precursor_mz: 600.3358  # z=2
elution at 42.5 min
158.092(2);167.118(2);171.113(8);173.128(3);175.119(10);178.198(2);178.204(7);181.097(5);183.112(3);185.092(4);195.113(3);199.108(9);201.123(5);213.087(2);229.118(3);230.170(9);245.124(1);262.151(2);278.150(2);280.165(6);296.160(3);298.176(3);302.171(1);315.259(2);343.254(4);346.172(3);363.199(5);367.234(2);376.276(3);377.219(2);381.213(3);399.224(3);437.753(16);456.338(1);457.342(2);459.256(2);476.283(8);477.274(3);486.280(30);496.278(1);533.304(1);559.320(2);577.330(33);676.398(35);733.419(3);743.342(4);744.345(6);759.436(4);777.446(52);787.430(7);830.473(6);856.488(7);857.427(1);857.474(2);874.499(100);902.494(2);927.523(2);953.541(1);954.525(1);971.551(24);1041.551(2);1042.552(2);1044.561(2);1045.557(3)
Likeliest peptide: IDPPTVTITSR [confident]
Modified residues: none; Molecular formula: C52H90N14O18; Precursor mass error: +1.1 ppm; Intensity explained: 83%; Bonds covered: 9 of 10; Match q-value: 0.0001; Source protein: Zinc-alpha-2-glycoprotein (Azgp1, Q64726); Position in protein: 199-209; Protein's organism: Mus musculus
Annotated peaks: 158.09 -> y1-NH3, 167.12 -> PP-CO internal, 171.11 -> PT-CO internal, 175.12 -> y1, 181.10 -> PT-H2O internal, 185.09 -> DP-CO internal, 195.11 -> PP internal, 199.11 -> PT internal, 201.12 -> a2, 213.09 -> DP internal, 229.12 -> b2, 245.12 -> y2-NH3, 262.15 -> y2, 278.15 -> PPT-H2O internal, 280.17 -> y5-H2O++, 296.16 -> PPT internal, 298.18 -> a3, 302.17 -> TVT internal, 346.17 -> y3-NH3, 363.20 -> y3, 399.22 -> PTVT internal, 437.75 -> y8++, 459.26 -> y4-NH3, 476.28 -> y4, 477.27 -> y9-H2O++, 486.28 -> y9++, 496.28 -> PPTVT internal, 559.32 -> y5-H2O, 577.33 -> y5, 676.40 -> y6, 759.44 -> y7-H2O, 777.45 -> y7, 856.49 -> y8-H2O, 857.47 -> y8-NH3, 874.50 -> y8, 953.54 -> y9-H2O, 954.53 -> y9-NH3, 971.55 -> y9

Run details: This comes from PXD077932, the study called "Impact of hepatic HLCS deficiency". Organism(s): Mus musculus. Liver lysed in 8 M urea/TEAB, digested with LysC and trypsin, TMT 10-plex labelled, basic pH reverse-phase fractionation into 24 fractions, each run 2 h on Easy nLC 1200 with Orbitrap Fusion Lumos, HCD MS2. Digestion enzyme: trypsin. Peptides were fragmented with HCD and the spectra were recorded on Orbitrap Fusion Lumos.